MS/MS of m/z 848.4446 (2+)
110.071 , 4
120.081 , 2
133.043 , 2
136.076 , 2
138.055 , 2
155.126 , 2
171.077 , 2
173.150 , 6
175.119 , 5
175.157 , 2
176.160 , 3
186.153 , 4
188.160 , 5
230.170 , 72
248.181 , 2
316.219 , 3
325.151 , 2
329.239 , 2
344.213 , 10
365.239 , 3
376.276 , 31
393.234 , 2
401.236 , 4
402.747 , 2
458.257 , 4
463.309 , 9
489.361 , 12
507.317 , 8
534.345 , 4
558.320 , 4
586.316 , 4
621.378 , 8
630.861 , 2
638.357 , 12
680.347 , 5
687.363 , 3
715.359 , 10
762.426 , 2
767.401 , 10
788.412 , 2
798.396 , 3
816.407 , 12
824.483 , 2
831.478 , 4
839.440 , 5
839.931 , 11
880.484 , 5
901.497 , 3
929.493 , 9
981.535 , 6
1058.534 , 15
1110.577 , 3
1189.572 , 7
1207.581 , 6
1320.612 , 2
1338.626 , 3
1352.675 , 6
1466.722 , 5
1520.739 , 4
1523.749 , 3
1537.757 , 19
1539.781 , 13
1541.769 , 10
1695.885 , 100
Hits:
- (tmt)-NGGQETIEMMK(tmt)	secure
Theoretical neutral mass: 1694.8737 Da
Matched intensity: 69%
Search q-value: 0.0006
Source protein: Desmocollin-3 (DSC3, Q14574)
Organism: Homo sapiens
Precursor neutral mass: 1694.875 Da
Stretches of unproven order: none
Annotation:
1695.885,precursor
230.170,cleaved tag
376.276,y1
1058.534,b8
816.407,b6
638.357,y3
839.931,precursor-NH3++
767.401,y4
715.359,b5
344.213,b1
929.493,b7
507.317,y2
1189.572,b9
1352.675,y10
981.535,y6
880.484,y5
839.440,precursor-H2O++
558.320,a4
458.257,b3
401.236,b2
586.316,b4
316.219,a1
687.363,a5
1110.577,y7
901.497,a7
798.396,b6-H2O
788.412,a6
1320.612,b10

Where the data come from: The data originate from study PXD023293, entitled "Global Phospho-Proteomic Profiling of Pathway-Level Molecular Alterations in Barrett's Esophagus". Taxonomy: Homo sapiens. Proteins were proteolysed with trypsin. The measurements were made on Q Exactive HF-X. Processing: isotope clusters collapsed and converted to charge 1; other peaks left as measured.